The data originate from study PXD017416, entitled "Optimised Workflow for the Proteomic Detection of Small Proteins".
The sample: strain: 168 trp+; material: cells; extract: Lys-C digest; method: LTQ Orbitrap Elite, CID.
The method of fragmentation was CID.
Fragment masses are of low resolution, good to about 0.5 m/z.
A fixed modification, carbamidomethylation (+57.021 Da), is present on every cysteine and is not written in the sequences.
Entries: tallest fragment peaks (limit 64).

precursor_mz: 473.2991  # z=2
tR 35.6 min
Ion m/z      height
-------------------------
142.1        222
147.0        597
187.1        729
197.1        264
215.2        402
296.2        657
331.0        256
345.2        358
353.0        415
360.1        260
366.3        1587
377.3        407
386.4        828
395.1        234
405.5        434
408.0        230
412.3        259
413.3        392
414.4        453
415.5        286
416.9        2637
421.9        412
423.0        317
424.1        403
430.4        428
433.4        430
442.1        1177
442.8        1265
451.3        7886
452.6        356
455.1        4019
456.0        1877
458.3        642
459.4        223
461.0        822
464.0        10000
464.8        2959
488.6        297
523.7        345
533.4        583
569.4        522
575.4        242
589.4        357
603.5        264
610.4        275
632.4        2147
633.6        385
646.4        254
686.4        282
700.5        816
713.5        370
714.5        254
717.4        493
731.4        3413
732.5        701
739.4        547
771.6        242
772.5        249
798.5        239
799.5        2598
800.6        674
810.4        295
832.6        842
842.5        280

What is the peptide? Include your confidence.
LTVVRMVK, probability 0.99

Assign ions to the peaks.
187.1 -> a2; 197.1 -> b2-H2O; 215.2 -> b2; 296.2 -> b3-H2O; 366.3 -> y6^2; 377.3 -> y3; 413.3 -> b4; 416.9 -> y7^2; 464.0 -> p-H2O^2; 533.4 -> y4; 569.4 -> b5; 632.4 -> y5; 633.6 -> y5 13C; 700.5 -> b6; 731.4 -> y6; 732.5 -> y6 13C; 799.5 -> b7; 800.6 -> b7 13C; 832.6 -> y7

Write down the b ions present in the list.
b2, b4, b5, b6 and b7.

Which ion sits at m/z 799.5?
Ion: b7. m/z: 799.5. Corresponds to the first 7 residues (LTVVRMV), charge 1+.

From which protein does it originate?
Uncharacterized protein YqeY (yqeY, P54464), residues 23 to 30.